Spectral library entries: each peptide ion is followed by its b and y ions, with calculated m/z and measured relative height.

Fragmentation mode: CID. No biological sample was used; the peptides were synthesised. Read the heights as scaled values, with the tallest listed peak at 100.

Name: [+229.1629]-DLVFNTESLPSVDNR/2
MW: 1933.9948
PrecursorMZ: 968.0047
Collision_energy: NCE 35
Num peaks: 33
289.162 28 y2
345.197 37 b1
400.717 1 y7++
404.189 6 y3
458.281 41 b2
503.257 3 y4
557.350 57 b3
559.278 1 y10++
590.289 4 y5
616.299 1 y11++
687.342 100 y6
689.833 1 y12++
704.418 28 b4
739.368 1 y13++
795.910 14 y14++
800.426 17 y7
818.461 29 b5
887.458 53 y8
919.509 18 b6
1016.501 15 y9
1048.551 42 b7
1117.548 41 y10
1135.583 32 b8
1231.591 61 y11
1248.667 61 b9
1345.720 2 b10
1378.660 81 y12
1432.752 3 b11
1477.728 26 y13
1531.821 5 b12
1590.812 27 y14
1646.848 69 b13
1760.890 8 b14

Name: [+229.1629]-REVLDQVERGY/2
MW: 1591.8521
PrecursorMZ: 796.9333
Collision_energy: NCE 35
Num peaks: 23
386.271 7 b1
395.204 10 y3
421.750 5 b5++
485.780 2 b6++
515.314 3 b2
524.246 2 y4
535.314 2 b7++
539.780 13 y9++
599.835 5 b8++
614.382 3 b3
623.315 2 y5
677.886 19 b9++
706.396 16 b10++
727.466 5 b4
751.373 81 y6
842.493 100 b5
866.400 5 y7
970.552 3 b6
979.484 2 y8
1069.620 3 b7
1078.553 6 y9
1198.663 12 b8
1207.595 9 y10

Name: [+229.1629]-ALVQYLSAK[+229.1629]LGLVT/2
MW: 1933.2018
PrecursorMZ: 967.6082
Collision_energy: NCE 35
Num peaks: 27
301.207 4 b1
414.291 9 b2
513.360 8 b3
565.871 1 y9++
641.418 10 b4
647.403 4 y10++
711.432 3 y11++
716.950 18 b9++
773.492 30 b10++
802.003 20 b11++
804.482 11 b5
817.508 9 y13++
858.545 87 b12++
859.581 22 y6
908.079 100 b13++
917.566 26 b6
930.619 25 y7
1004.598 9 b7
1017.651 7 y8
1075.635 4 b8
1130.735 5 y9
1293.798 9 y10
1421.857 8 y11
1432.893 3 b9
1520.925 4 y12
1634.009 2 y13
1716.082 1 b12

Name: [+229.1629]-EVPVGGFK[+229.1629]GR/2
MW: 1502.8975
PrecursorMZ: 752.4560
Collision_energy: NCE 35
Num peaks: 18
359.213 46 b1
458.281 43 b2
523.819 13 y8++
555.334 3 b3
573.353 38 y9++
589.398 2 y3
636.889 6 b8++
654.402 7 b4
665.400 8 b9++
711.424 14 b5
736.467 4 y4
793.488 3 y5
850.510 11 y6
915.514 1 b7
949.578 3 y7
1046.631 100 y8
1145.699 21 y9
1329.793 6 b9

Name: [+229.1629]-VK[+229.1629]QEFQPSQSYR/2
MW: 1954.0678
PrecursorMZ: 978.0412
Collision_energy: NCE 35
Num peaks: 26
329.239 8 b1
338.182 1 y2
425.214 6 y3
553.273 1 y4
609.866 22 b6++
640.305 5 y5
658.392 13 b7++
686.497 28 b2
701.908 6 b8++
737.358 70 y6
765.938 13 b9++
809.454 24 b10++
814.555 57 b3
865.416 19 y7
890.985 16 b11++
943.598 56 b4
1012.485 51 y8
1090.666 32 b5
1141.527 18 y9
1218.725 100 b6
1269.586 31 y10
1402.809 8 b8
1530.868 6 b9
1617.900 3 b10
1626.844 26 y11
1780.963 28 b11

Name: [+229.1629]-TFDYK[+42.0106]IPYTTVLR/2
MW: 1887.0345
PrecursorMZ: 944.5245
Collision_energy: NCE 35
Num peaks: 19
331.218 8 b1
376.719 2 y6++
478.286 8 b2
488.319 2 y4
589.367 3 y5
593.313 100 b3
752.430 2 y6
756.377 12 b4
849.483 79 y7
926.482 42 b5
962.567 19 y8
1039.566 69 b6
1132.672 15 y9
1295.736 86 y10
1299.682 4 b8
1400.730 2 b9
1410.763 9 y11
1557.831 11 y12
1713.930 4 b12

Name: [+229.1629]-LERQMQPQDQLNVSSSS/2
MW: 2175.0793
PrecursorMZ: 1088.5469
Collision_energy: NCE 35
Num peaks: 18
620.837 12 b8++
678.351 53 b9++
742.380 24 b10++
756.457 6 b4
798.922 29 b11++
821.400 12 y8
855.943 76 b12++
887.497 24 b5
905.478 100 b13++
948.994 35 b14++
992.510 24 b15++
1015.556 94 b6
1036.026 18 b16++
1161.538 29 y11
1240.667 18 b8
1355.694 82 b9
1483.752 6 b10
1596.837 12 b11

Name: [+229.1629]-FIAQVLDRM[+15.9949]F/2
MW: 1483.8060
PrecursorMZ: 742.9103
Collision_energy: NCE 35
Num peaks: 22
313.122 9 y2
349.171 12 y5++
377.239 34 b1
462.734 9 y7++
469.223 46 y3
490.323 31 b2
554.795 3 y9++
561.360 20 b3
584.250 6 y4
586.853 73 b8++
660.371 83 b9++
689.418 34 b4
697.334 16 y5
788.487 32 b5
796.402 6 y6
901.571 24 b6
924.461 7 y7
995.498 21 y8
1016.598 100 b7
1108.582 18 y9
1172.699 11 b8
1319.734 2 b9

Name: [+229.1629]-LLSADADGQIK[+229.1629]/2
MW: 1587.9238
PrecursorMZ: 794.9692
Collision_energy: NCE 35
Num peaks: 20
343.254 21 b1
376.276 23 y1
456.338 20 b2
489.360 12 y2
543.370 13 b3
614.407 9 b4
617.418 3 y3
674.440 100 y4
729.434 70 b5
789.467 3 y5
800.472 3 b6
860.504 54 y6
915.498 78 b7
972.520 3 b8
975.531 16 y7
1046.568 12 y8
1100.578 15 b9
1133.600 28 y9
1213.663 16 b10
1246.684 24 y10

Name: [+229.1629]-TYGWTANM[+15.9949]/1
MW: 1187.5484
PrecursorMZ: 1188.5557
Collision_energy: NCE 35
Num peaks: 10
452.181 1 y4
494.281 14 b2
551.303 17 b3
638.260 1 y5
695.282 1 y6
737.382 53 b4
838.430 60 b5
858.345 8 y7
909.467 66 b6
1023.510 100 b7

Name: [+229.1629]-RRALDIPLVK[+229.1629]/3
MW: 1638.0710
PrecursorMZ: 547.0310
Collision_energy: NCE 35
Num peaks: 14
343.244 2 y4++
363.750 4 b4++
376.276 6 y1
386.271 1 b1
421.264 100 b5++
457.300 2 y6++
475.344 4 y2
477.806 16 b6++
526.332 5 b7++
582.874 2 b8++
588.428 2 y3
632.409 2 b9++
685.481 21 y4
798.565 29 y5

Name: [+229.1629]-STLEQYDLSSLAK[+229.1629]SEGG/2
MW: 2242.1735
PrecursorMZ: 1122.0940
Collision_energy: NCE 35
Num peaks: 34
418.250 8 b2
531.334 11 b3
532.793 1 y9++
646.848 2 y11++
660.377 26 b4
706.393 23 y5
728.380 2 y12++
777.430 25 y6
788.435 32 b5
792.409 4 y13++
856.931 7 y14++
890.514 13 y7
913.473 7 y15++
948.030 75 b13++
951.498 22 b6
963.997 4 y16++
977.547 32 y8
991.546 27 b14++
1056.067 47 b15++
1064.578 37 y9
1066.525 100 b7
1084.578 43 b16++
1177.663 62 y10
1179.609 28 b8
1266.641 14 b9
1292.690 27 y11
1353.674 3 b10
1455.753 18 y12
1466.758 7 b11
1537.795 13 b12
1583.811 12 y13
1712.854 6 y14
1825.938 5 y15
1926.986 3 y16

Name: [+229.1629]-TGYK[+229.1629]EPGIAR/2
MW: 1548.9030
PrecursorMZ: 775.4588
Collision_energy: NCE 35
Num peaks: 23
246.156 1 y2
331.218 3 b1
388.239 2 b2
416.262 1 y4
500.311 1 y7++
513.314 100 y5
519.305 11 b5++
551.303 4 b3
567.832 2 b6++
581.843 3 y8++
596.342 11 b7++
610.353 7 y9++
642.357 4 y6
652.884 18 b8++
688.403 24 b9++
908.561 17 b4
999.615 6 y7
1037.603 81 b5
1162.678 2 y8
1191.677 2 b7
1219.700 12 y9
1304.761 5 b8
1375.799 15 b9